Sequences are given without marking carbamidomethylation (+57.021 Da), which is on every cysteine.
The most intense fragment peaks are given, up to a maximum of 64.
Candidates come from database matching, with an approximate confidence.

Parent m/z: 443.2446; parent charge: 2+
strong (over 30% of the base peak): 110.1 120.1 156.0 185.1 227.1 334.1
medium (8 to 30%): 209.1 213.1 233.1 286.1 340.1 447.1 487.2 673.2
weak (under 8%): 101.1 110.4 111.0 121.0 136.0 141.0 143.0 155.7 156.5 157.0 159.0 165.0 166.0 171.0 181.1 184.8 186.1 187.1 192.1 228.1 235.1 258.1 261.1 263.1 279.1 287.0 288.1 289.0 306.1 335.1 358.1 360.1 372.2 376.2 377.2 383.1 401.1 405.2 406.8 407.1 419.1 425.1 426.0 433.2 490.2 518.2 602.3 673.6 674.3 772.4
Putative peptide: LVADFIAH
Estimated confidence: 0.99
Next best: none close
PTMs: none
Molecular formula: C42H64N10O11
Precursor mass error: -1.1 ppm
Explained intensity: 67%
Bonds covered: 7 of 7
Cleavage: one end was not made by the enzyme
Assignments: {"y1+": 156.0, "y2+": 227.1, "y3+": 340.1, "y4+": 487.2, "y5+": 602.3, "y6+": 673.2, "y7+": 772.4, "b2+": 213.1, "y2-H2O+": 209.1, "a2+": 185.1, "a5+": 518.2, "Imm-H": 110.1, "Imm-F": 120.1}

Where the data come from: Protein cleavage by trypsin. Fragmentation was carried out by HCD. Fragments were measured at unit resolution, so match them within 0.5 m/z.